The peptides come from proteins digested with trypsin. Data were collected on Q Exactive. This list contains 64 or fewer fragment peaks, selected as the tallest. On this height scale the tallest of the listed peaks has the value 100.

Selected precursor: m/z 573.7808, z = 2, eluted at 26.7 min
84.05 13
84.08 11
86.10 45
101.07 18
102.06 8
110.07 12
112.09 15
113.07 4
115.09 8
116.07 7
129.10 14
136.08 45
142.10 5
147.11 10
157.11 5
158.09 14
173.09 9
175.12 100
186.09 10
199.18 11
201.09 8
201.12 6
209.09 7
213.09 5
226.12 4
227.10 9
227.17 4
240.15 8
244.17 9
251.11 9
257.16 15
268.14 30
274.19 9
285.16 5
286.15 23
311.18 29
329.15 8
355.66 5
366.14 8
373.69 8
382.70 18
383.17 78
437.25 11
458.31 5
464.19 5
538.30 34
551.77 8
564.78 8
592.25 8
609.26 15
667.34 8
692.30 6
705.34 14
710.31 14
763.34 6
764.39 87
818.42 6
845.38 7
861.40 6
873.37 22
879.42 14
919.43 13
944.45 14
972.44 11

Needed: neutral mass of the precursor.
1145.547 Da, where the mass equals 2 times (m/z − 1.00728).

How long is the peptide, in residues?
Peptide length = 9 residues.

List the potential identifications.
1. [-17.0265]-QRDPETYVR, 0.99

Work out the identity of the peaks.
175.12: y1
764.39: y6
383.17: b3
136.08: imm. Y
538.30: y4
268.14: b2
873.37: b7
382.70: y6^2+
101.07: imm. Q
112.09: imm. R-NH3
257.16: y2-NH3
609.26: b5
944.45: a8
158.09: y1-NH3
879.42: y7
710.31: b6
84.05: a1
437.25: y3
972.44: b8
274.19: y2
227.10: int(PE)
251.11: b2-NH3
564.78: precursor-H2O^2+
373.69: y6-H2O^2+
240.15: a2
102.06: imm. E
366.14: b3-NH3
667.34: y5
845.38: a7
209.09: int(PE-H2O)
692.30: b6-H2O
861.40: y7-H2O
157.11: y1-H2O
213.09: int(DP)
355.66: b6^2+
Probably mixed in: AEQLLQEC[+57.0215]R, charge 2, m/z 573.78; its peaks: b2 201.09, b3 329.15, y3 464.19, y4 592.25, y5 705.34, y6 818.42